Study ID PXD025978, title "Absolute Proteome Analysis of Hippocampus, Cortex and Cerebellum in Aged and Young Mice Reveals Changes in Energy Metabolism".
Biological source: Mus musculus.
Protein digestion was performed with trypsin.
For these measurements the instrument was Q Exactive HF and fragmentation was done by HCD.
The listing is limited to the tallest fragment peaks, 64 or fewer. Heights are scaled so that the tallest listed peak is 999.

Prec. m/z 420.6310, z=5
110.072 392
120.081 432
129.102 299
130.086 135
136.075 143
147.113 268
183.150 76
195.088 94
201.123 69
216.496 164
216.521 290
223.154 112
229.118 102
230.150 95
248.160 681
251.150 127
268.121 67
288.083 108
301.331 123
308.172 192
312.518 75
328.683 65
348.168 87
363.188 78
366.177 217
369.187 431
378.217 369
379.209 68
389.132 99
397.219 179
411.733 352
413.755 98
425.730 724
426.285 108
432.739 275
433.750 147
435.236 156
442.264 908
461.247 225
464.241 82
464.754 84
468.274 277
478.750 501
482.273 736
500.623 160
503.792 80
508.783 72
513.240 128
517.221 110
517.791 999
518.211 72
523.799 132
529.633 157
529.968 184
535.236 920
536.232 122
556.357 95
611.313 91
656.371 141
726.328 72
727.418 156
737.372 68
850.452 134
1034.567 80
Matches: {"HIDFSLRSPYGGGRPGRVK": "99%"}
Molecular formula: C93H147N31O25; Precursor mass error: +0.1 ppm; Bond coverage: 11 of 18; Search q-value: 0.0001; Protein's organism: Mus musculus; Observed mass: 2098.119 Da; Order not shown by the fragments: H1-I2, L6-R7, G12-R14, P15-V18
Assignments: 110.07 imm. H; 120.08 imm. F; 129.10 y1-H2O; 130.09 y1-NH3; 136.08 imm. Y; 147.11 y1; 223.15 a2; 251.15 b2; 348.17 b3-H2O; 366.18 b3; 413.76 y8++; 433.75 y9-NH3++; 435.24 b7++; 442.26 y9++; 478.75 b8++; 500.62 y14+++; 513.24 b4; 523.80 y10++; 529.63 y15+++; 529.97 y15+++ M+1; 556.36 y5